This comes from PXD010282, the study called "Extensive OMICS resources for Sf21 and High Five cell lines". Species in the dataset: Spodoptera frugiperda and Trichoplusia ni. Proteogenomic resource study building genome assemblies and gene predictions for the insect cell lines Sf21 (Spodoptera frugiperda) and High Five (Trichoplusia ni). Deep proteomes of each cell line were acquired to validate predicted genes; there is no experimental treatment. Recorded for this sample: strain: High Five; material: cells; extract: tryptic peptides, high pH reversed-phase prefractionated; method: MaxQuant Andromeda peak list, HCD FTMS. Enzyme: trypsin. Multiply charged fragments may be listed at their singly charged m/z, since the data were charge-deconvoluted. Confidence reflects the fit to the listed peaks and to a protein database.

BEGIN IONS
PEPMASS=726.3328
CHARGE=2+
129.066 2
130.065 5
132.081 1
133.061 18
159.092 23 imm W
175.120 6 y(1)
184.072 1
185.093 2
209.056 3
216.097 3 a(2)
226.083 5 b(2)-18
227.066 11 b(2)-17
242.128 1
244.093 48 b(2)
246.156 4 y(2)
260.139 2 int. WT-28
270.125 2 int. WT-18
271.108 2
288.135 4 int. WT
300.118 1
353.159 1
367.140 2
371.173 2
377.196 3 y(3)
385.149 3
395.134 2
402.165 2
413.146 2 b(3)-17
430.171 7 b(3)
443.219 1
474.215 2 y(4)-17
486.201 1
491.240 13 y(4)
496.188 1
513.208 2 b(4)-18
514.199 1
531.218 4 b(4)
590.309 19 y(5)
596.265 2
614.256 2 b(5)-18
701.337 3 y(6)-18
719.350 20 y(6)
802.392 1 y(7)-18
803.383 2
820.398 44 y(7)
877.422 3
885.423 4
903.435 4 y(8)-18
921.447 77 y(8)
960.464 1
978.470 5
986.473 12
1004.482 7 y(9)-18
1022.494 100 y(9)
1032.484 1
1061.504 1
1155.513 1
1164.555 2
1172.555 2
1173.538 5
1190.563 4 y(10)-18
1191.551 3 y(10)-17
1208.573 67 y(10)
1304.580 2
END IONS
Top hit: DQWTTTEVNMAR - 0.99
Precursor mass error: -0.0 ppm
Share of listed intensity explained: 84%